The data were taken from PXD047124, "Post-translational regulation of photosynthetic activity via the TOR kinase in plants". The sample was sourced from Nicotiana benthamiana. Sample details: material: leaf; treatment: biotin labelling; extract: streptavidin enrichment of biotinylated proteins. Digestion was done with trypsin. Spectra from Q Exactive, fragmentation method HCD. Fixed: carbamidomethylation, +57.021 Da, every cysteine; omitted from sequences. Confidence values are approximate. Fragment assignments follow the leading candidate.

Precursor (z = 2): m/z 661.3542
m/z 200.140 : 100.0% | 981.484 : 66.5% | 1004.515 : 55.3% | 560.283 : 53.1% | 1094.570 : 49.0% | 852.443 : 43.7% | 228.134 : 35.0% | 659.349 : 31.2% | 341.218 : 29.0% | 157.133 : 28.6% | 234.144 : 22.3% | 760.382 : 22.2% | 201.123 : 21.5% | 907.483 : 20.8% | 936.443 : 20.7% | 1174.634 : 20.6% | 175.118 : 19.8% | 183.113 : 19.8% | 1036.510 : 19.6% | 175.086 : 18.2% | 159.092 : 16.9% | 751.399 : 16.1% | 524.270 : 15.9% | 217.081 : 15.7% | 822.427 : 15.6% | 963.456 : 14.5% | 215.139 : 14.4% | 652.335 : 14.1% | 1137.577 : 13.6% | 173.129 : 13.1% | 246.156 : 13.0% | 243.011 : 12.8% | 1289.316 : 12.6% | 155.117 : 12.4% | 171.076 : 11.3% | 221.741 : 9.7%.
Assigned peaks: {"y4": 524.27, "y5 +Q": 652.34, "y6 +V": 751.40, "y7 +T": 852.44, "y8 +E": 981.48, "y9 +L": 1094.57, "b2 +NL": 228.13, "b3 +L": 341.22, "a2": 200.14, "int TV-28": 173.13, "int TV-18": 183.11, "int TV": 201.12}
Call: NLLETVQFETK - almost certain, 99%
Modifications: none | Molecular formula: C59H96N14O20 | Error: +1.0 ppm | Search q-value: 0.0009 | Precursor neutral mass: 1320.694 Da